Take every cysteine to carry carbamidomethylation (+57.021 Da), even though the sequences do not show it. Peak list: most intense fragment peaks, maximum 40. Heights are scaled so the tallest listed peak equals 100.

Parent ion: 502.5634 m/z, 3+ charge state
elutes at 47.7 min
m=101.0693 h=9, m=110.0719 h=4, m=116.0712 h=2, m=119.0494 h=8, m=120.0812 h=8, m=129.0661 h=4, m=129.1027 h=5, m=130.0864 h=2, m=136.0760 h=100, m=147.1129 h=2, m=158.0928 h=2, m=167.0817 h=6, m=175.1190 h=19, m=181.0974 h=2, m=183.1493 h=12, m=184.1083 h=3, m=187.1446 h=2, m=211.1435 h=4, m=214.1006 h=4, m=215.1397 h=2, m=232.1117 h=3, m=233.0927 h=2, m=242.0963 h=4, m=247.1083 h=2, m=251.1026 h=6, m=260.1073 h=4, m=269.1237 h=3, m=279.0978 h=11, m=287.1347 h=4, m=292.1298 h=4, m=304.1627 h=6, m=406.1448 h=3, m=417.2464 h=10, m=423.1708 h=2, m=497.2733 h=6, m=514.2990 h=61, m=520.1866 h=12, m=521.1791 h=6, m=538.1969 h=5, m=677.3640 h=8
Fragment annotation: 175.12 is y1; 304.16 is y2; 417.25 is y3; 514.30 is y4; 677.36 is y5; 260.11 is b2; 423.17 is b3; 538.20 is b4; 158.09 is y1-NH3; 287.13 is y2-NH3; 497.27 is y4-NH3; 242.10 is b2-H2O; 406.14 is b3-NH3; 520.19 is b4-H2O; 101.07 is a1; 232.11 is a2; 183.15 is internal PI-CO; 211.14 is internal PI; 251.10 is internal YD-CO; 279.10 is internal YD; 292.13 is internal YQ; 136.08 is Imm-Y
Interpretation: QMYDYQYPIER [99%]
Modified residues: none | Elemental formula: C68H96N16O21S | Mass error: +1.8 ppm | Bonds covered: 8 of 10 | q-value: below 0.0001 | Protein: Cytoplasmic filament protein A (cfpA, Q9RR47) | Order not shown by the fragments: Q1-M2, Y5-Q6

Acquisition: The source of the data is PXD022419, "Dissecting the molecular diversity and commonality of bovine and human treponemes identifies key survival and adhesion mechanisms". Protease used: trypsin. The instrument was Q Exactive.